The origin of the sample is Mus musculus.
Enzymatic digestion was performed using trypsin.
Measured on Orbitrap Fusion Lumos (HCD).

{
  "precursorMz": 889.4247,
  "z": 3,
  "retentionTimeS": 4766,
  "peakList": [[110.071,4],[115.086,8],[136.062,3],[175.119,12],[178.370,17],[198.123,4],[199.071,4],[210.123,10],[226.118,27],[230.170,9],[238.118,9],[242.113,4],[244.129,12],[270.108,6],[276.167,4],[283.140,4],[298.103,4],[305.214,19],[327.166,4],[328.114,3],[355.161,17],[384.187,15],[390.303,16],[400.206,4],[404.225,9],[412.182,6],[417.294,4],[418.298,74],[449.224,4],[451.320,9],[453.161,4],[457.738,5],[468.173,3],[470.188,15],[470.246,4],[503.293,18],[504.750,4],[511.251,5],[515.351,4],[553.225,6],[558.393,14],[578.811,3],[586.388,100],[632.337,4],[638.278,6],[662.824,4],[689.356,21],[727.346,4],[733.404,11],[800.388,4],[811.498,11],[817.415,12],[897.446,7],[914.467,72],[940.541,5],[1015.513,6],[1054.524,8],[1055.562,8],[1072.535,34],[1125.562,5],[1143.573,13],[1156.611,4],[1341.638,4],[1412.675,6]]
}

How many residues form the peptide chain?
It has 22 residues.

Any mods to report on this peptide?
Yes, specifically a TMTpro tag on the N-terminus and phosphorylation on S10.

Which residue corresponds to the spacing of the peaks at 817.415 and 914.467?
The match is proline (P): gap 97.052, residue mass 97.053.

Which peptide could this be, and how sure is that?
(+304.21)-LPAPQEDTAS(+79.97)EAGTPQGEVQTR
Confidence in the match: almost certain, 99%

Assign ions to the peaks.
175.119 y1, 276.167 y2, 404.225 y3, 503.293 y4, 632.337 y5, 689.356 y6, 817.415 y7, 914.467 y8, 457.738 y8(2+), 1015.513 y9, 1072.535 y10, 1143.573 y11, 418.298 b1, 515.351 b2, 586.388 b3, 811.498 b5, 940.541 b6, 1055.562 b7, 1156.611 b8, 800.388 y7-NH3, 400.206 y7-H2O(2+), 897.446 y8-NH3, 449.224 y8-NH3(2+), 1054.524 y10-H2O, 1125.562 y11-H2O, 1341.638 y13-H3PO4, 1412.675 y14-H3PO4, 390.303 a1, 558.393 a3, 198.123 int. PQ-CO, 226.118 int. PQ, 283.140 int. PQG, 327.166 int. TPQ, 355.161 int. PQE, 384.187 int. GTPQ, 412.182 int. PQGE, 470.188 int. PQED, 511.251 int. PQGEV, 638.278 int. PAPQED, 305.214 whole tag

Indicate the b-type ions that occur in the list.
b1, b2, b3, b5, b6, b7 and b8.